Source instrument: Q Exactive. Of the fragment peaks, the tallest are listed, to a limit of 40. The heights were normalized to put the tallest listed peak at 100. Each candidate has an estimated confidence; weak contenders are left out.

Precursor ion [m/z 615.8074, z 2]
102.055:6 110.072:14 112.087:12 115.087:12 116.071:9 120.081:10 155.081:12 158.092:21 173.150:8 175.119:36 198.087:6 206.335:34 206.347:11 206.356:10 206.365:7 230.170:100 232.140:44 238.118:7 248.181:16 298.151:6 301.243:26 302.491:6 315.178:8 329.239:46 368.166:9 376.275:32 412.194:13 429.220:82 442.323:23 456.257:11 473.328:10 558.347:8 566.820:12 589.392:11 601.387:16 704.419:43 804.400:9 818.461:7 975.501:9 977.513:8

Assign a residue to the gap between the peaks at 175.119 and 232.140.
The spacing comes out at 57.021. That corresponds to glycine (G), residue mass 57.021.

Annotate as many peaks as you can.
112.087 -> imm. R-NH3, 120.081 -> imm. F, 158.092 -> y(1)-NH3, 175.119 -> y(1), 230.170 -> tag ion, 232.140 -> y(2), 301.243 -> a(1), 315.178 -> y(3)-H3PO4, 329.239 -> b(1), 429.220 -> y(4)-H3PO4, 442.323 -> b(2), 566.820 -> parent-H3PO4(2+), 589.392 -> b(3), 704.419 -> b(4), 804.400 -> y(7)-H3PO4, 818.461 -> b(5)

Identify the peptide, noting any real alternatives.
[TMT6plex]-VLFDNT[Phospho]GR
P(correct): 99%

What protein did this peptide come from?
AP-1 complex subunit mu-1 (AP1M1, Q9BXS5), residues 218 to 225.

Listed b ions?
b1, b2, b3, b4 and b5.

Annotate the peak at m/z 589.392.
Peak m/z 589.392 -> b(3): the first 3 residues (VLF), charge 1+.